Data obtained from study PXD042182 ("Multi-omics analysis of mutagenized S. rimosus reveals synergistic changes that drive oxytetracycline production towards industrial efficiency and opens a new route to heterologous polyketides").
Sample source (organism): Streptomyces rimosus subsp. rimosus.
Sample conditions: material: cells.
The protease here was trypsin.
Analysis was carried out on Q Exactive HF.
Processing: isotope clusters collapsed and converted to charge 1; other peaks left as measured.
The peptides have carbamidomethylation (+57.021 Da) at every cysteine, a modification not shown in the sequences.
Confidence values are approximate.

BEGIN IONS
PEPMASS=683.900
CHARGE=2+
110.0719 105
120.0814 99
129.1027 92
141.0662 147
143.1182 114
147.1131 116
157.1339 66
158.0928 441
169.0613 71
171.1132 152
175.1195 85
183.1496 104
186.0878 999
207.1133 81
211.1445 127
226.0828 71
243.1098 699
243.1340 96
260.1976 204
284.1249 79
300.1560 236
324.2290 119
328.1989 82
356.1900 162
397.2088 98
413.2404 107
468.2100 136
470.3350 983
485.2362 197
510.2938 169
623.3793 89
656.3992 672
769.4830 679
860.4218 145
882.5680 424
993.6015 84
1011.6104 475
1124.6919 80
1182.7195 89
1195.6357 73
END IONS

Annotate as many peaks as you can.
129.1027: y1-18
143.1182: internal GL-28
147.1131: y1
158.0928: a2
169.0613: b2-17
171.1132: internal GL
183.1496: internal PI-28
186.0878: b2
211.1445: internal PI
226.0828: b3-17
243.1098: b3
243.1340: internal LE
260.1976: y2
284.1249: internal GEP
300.1560: internal GLE
324.2290: internal PIL
328.1989: a4
356.1900: b4
397.2088: internal IGEP
413.2404: internal GLEI
468.2100: b5-17
470.3350: y4
485.2362: b5
656.3992: y6
769.4830: y7
882.5680: y8
993.6015: y9-18
1011.6104: y9
1124.6919: y10

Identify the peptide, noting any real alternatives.
NAGLEIIGEPILK
How sure: firm

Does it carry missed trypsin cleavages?
Count: 0.

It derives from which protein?
ATP phosphoribosyltransferase (hisG, A0ABY3ZBY5), residues 164 to 176.